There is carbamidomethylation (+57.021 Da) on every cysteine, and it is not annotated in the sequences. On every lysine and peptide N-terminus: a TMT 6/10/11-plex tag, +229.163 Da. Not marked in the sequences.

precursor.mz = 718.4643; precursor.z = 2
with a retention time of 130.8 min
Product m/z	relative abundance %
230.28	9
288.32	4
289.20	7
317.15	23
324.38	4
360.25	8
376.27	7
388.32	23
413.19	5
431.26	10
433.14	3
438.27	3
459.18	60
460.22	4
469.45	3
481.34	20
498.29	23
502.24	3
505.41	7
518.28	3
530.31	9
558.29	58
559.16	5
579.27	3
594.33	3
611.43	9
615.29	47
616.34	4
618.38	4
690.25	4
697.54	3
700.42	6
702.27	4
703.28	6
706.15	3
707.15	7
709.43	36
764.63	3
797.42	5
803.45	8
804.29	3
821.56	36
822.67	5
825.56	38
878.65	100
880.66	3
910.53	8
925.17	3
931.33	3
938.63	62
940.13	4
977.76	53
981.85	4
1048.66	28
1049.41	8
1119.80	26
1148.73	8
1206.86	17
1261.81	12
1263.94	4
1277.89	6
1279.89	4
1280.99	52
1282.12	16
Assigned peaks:
m/z 288.32: y(2) +LR
m/z 498.29: y(4) +PL
m/z 611.43: y(5) +L
m/z 821.56: y(7) +PL
m/z 878.65: y(8) +G
m/z 977.76: y(9) +V
m/z 1048.66: y(10) +A
m/z 1119.80: y(11) +A
m/z 317.15: b(1) +S
m/z 388.32: b(2) +A
m/z 459.18: b(3) +A
m/z 558.29: b(4) +V
m/z 615.29: b(5) +G
m/z 825.56: b(7) +PL
m/z 938.63: b(8) +L
m/z 1148.73: b(10) +PL
m/z 1261.81: b(11) +L
m/z 481.34: y(4)-NH3
m/z 594.33: y(5)-NH3
m/z 289.20: a(1)
m/z 360.25: a(2)
m/z 431.26: a(3)
m/z 530.31: a(4)
m/z 709.43: parent-H2O(2+)
m/z 460.22: b(3) iso1
m/z 559.16: b(4) iso1
m/z 616.34: b(5) iso1
m/z 822.67: y(7) iso1
Plausible peptides:
* SAAVGPLLPLLR [0.99]
Mods: only the fixed ones; Molecular formula: C64[13C]4H119N16[15N]O16; Calculated mass: 1434.9125 Da; Matched intensity: 75%; Cleavages seen: 9 of 11; From protein: HECT E3 ubiquitin ligase (PAPYR_1323, A0ABQ8UTH5); Species: Paratrimastix pyriformis; Observed mass: 1434.914 Da; Order taken from the database: P6-L7, P9-L10

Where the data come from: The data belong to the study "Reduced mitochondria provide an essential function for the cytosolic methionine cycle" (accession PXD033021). The material is from Paratrimastix pyriformis. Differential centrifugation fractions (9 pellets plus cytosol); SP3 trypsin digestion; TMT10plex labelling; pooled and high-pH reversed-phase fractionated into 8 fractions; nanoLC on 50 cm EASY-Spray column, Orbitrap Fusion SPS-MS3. Experimental condition: material: cells; tmt channels: differential centrifugation subcellular fractions (LOPIT). Proteins were proteolysed with trypsin. Acquired on Orbitrap Fusion with CID. Expect fragment mass errors of up to 0.5 m/z.